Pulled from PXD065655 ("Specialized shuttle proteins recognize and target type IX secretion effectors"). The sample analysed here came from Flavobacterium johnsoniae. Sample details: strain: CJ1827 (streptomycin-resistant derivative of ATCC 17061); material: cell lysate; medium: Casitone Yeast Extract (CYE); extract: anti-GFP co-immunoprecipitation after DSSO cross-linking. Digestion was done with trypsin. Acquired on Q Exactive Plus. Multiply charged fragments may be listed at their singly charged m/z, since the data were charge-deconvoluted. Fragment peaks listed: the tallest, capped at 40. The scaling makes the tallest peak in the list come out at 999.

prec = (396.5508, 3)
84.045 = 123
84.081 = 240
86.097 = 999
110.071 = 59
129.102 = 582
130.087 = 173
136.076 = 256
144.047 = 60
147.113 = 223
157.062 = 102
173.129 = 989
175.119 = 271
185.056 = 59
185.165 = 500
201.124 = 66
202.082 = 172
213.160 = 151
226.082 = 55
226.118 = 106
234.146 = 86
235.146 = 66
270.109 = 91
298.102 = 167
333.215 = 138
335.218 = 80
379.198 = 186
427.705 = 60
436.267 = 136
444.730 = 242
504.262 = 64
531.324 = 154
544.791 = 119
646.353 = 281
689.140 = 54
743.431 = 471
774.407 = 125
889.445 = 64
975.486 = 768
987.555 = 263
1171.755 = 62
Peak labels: y1 +R = 175.119 | y4 +EVK = 531.324 | y5 +D = 646.353 | y6 +Q = 774.407 | y7++ +N = 444.730 | y8 +S = 975.486 | y9++ +L = 544.791 | b2 +VL = 213.160 | y6-NH3++ = 379.198 | a2 = 185.165 | int(LS-CO) = 173.129 | int(LS) = 201.124 | int(SN) = 202.082 | imm. E-H2O = 84.045 | imm. K-NH3 = 84.081 | imm. L/I = 86.097
Call: VLSNQDEVKR [99%]
Mods: none
Calculated monoisotopic mass: 1186.6306 Da
Precursor error: -0.0 ppm
Species: Flavobacterium johnsoniae
Measured neutral mass: 1186.631 Da